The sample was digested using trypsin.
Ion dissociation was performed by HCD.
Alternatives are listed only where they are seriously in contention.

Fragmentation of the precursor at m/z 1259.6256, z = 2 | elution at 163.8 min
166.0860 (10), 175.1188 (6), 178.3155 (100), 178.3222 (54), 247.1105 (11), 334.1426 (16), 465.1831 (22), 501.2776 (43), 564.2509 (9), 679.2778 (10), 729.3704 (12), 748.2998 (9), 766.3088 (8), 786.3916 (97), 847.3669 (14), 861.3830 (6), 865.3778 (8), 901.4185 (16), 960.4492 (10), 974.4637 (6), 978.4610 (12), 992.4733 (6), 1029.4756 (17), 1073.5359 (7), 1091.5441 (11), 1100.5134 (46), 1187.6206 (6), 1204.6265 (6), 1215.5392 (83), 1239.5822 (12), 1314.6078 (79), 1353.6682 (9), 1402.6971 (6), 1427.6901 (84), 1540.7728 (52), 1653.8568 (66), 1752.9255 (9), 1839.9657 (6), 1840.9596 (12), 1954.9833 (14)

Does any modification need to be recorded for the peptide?
Yes. Present: oxidation on M2.

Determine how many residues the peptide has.
The peptide is 23 residues long.

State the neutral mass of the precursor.
2517.237 Da, where the mass equals 2 times (m/z − 1.00728).

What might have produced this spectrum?
VM(+15.99)SMVDSVLLLVDAQDGPMPQTR (confident)

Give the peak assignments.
[(786.3916, "y7"), (1427.6901, "y13"), (1215.5392, "y11"), (1314.6078, "y12"), (1653.8568, "y15"), (1540.7728, "y14"), (1100.5134, "y10"), (501.2776, "y4"), (465.1831, "b4"), (1029.4756, "y9"), (901.4185, "y8"), (334.1426, "b3"), (1954.9833, "y18"), (847.3669, "b8-H2O"), (729.3704, "y6"), (1840.9596, "y17 13C"), (978.4610, "b9"), (1091.5441, "b10"), (247.1105, "b2"), (960.4492, "b9-H2O"), (679.2778, "b6"), (748.2998, "b7-H2O"), (564.2509, "b5"), (1752.9255, "y16"), (865.3778, "b8"), (766.3088, "b7"), (1073.5359, "b10-H2O"), (175.1188, "y1"), (1204.6265, "b11"), (1839.9657, "y17")]

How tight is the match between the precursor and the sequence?
Theory gives m/z 1259.6211; the error is then +3.5 ppm.